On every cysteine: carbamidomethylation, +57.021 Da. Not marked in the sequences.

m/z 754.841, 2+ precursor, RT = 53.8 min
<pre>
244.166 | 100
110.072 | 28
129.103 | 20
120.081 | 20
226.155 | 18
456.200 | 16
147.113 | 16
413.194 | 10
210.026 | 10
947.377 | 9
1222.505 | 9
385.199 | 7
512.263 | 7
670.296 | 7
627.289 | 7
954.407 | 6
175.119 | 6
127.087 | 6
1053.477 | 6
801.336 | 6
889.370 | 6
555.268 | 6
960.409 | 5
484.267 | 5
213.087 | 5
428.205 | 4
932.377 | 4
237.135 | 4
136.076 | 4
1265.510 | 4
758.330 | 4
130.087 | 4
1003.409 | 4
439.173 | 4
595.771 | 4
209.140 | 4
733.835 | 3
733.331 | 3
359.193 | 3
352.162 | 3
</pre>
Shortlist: {"(carb)-AGFHVDMMAFDPK": "75%"}
Neutral mass: 1507.667 Da
What each peak is:
147.113,y1 +K
244.166,y2 +P
359.193,y3 +D
954.407,y8
1053.477,y9 +V
595.771,y10(2+) +H
456.200,b4
555.268,b5 +V
670.296,b6 +D
801.336,b7 +M
932.377,b8 +M
1003.409,b9 +A
1265.510,b11 +FD
129.103,y1-H2O
130.087,y1-NH3
226.155,y2-H2O
428.205,a4
209.140,internal-HV-CO
213.087,internal-DP
237.135,internal-HV
352.162,internal-HVD
110.072,Imm-H
120.081,Imm-F

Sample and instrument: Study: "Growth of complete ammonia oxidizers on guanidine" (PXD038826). Species sampled: Candidatus Nitrospira inopinata. The proteins were cleaved with trypsin. These are HCD spectra acquired on Q Exactive HF.